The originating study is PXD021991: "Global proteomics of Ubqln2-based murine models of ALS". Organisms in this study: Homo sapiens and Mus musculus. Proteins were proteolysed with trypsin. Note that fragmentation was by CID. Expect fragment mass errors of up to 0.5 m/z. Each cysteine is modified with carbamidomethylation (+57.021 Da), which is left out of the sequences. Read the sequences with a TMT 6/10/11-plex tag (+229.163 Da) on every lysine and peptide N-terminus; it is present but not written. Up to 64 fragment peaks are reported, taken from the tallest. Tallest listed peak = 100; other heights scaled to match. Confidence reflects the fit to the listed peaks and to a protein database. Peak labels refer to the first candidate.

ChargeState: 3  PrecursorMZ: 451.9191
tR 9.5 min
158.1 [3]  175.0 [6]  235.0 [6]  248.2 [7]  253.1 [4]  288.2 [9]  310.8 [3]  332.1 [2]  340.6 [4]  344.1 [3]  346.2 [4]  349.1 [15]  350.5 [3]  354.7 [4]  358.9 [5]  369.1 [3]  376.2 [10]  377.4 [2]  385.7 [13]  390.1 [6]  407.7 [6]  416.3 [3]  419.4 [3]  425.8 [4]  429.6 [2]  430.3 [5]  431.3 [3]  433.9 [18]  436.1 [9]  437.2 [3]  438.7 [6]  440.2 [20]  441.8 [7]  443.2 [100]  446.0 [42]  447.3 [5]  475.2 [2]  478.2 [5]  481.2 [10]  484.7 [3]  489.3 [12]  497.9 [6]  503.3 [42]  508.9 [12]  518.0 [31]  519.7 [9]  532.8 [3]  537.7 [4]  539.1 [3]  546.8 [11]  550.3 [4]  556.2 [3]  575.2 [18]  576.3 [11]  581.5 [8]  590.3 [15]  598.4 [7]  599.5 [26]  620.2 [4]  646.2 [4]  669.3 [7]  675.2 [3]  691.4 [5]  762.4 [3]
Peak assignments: 288.2 = y5^2, 349.1 = y3, 436.1 = y9^2, 446.0 = precursor-18^3, 478.2 = y4, 503.3 = b8^2, 546.8 = b9^2, 575.2 = y5, 590.3 = b10^2, 646.2 = y6
Possible peptides:
1. RPPGAAPESSR	firm, 99%
Modified residues: only the fixed ones
Molecular formula: C54[13C]4H97N18[15N]O18
Calculated monoisotopic mass: 1352.7364 Da
Intensity explained: 28%
Backbone bonds with an ion: 7 of 10
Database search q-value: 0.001
Protein: Uncharacterized protein C6orf47 homolog (D17h6s53e, Q9Z1R4)
Location: 65-75
Organism: Mus musculus
Measured neutral mass: 1352.735 Da
Order taken from the database: R1-P2, P3-A5